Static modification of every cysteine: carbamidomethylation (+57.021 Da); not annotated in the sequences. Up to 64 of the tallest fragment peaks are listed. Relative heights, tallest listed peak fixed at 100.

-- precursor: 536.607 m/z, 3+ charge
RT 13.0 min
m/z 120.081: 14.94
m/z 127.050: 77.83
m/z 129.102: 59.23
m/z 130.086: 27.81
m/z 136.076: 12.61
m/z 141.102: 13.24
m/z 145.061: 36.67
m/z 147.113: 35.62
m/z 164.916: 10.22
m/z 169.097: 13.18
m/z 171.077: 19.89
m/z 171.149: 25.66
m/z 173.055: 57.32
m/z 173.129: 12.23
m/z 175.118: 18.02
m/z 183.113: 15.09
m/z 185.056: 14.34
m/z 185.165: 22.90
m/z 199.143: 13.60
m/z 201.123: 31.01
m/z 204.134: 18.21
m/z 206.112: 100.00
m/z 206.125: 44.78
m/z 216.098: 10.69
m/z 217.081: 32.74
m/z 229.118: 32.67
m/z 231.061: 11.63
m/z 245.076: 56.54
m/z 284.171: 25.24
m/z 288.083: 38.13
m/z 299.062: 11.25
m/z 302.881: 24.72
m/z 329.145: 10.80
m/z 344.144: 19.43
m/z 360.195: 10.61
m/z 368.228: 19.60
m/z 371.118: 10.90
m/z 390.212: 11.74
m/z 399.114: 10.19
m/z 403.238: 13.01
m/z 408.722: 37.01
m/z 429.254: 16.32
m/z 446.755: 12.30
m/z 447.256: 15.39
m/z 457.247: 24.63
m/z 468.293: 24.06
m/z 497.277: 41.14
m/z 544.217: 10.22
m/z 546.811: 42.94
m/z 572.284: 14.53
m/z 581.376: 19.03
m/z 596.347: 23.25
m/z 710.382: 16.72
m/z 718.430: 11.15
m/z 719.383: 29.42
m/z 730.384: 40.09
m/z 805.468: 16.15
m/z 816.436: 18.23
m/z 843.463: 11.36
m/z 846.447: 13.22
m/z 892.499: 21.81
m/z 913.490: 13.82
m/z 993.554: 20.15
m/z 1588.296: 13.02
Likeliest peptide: GDDEVVTSSHLAIHK
Conf.: 99%
PTMs: none | Elemental formula: C68H110N20O25 | Calculated monoisotopic mass: 1606.7951 Da | Intensity explained: 36% | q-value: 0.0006 | Protein: Titin (Ttn, A2ASS6) | Species: Mus musculus | Order not shown by the fragments: G1-D2, A12-I13
Peak labels:
m/z 120.081: 14.94 <unassigned>
m/z 127.050: 77.83 <unassigned>
m/z 129.102: 59.23 <y1-H2O>
m/z 130.086: 27.81 <y1-NH3>
m/z 136.076: 12.61 <unassigned>
m/z 141.102: 13.24 <unassigned>
m/z 145.061: 36.67 <a2>
m/z 147.113: 35.62 <y1>
m/z 164.916: 10.22 <unassigned>
m/z 169.097: 13.18 <unassigned>
m/z 171.077: 19.89 <unassigned>
m/z 171.149: 25.66 <unassigned>
m/z 173.055: 57.32 <b2>
m/z 173.129: 12.23 <unassigned>
m/z 175.118: 18.02 <unassigned>
m/z 183.113: 15.09 <unassigned>
m/z 185.056: 14.34 <unassigned>
m/z 185.165: 22.90 <unassigned>
m/z 199.143: 13.60 <unassigned>
m/z 201.123: 31.01 <unassigned>
m/z 204.134: 18.21 <unassigned>
m/z 206.112: 100.00 <unassigned>
m/z 206.125: 44.78 <unassigned>
m/z 216.098: 10.69 <unassigned>
m/z 217.081: 32.74 <unassigned>
m/z 229.118: 32.67 <unassigned>
m/z 231.061: 11.63 <unassigned>
m/z 245.076: 56.54 <unassigned>
m/z 284.171: 25.24 <y2>
m/z 288.083: 38.13 <b3>
m/z 299.062: 11.25 <unassigned>
m/z 302.881: 24.72 <unassigned>
m/z 329.145: 10.80 <unassigned>
m/z 344.144: 19.43 <internal-DEV>
m/z 360.195: 10.61 <unassigned>
m/z 368.228: 19.60 <unassigned>
m/z 371.118: 10.90 <unassigned>
m/z 390.212: 11.74 <unassigned>
m/z 399.114: 10.19 <b4-H2O>
m/z 403.238: 13.01 <y7 2+>
m/z 408.722: 37.01 <unassigned>
m/z 429.254: 16.32 <unassigned>
m/z 446.755: 12.30 <y8 2+>
m/z 447.256: 15.39 <unassigned>
m/z 457.247: 24.63 <unassigned>
m/z 468.293: 24.06 <y4>
m/z 497.277: 41.14 <y9 2+>
m/z 544.217: 10.22 <unassigned>
m/z 546.811: 42.94 <y10 2+>
m/z 572.284: 14.53 <unassigned>
m/z 581.376: 19.03 <y5>
m/z 596.347: 23.25 <y11 2+>
m/z 710.382: 16.72 <unassigned>
m/z 718.430: 11.15 <y6>
m/z 719.383: 29.42 <unassigned>
m/z 730.384: 40.09 <unassigned>
m/z 805.468: 16.15 <y7>
m/z 816.436: 18.23 <unassigned>
m/z 843.463: 11.36 <unassigned>
m/z 846.447: 13.22 <unassigned>
m/z 892.499: 21.81 <y8>
m/z 913.490: 13.82 <unassigned>
m/z 993.554: 20.15 <y9>
m/z 1588.296: 13.02 <unassigned>

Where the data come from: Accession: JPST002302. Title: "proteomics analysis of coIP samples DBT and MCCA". Biological source: Mus musculus. Experimental condition: treatment: IgG control pull-down. The proteins were cleaved with trypsin. Mass spectrometer: Q Exactive. Fragmentation method: HCD.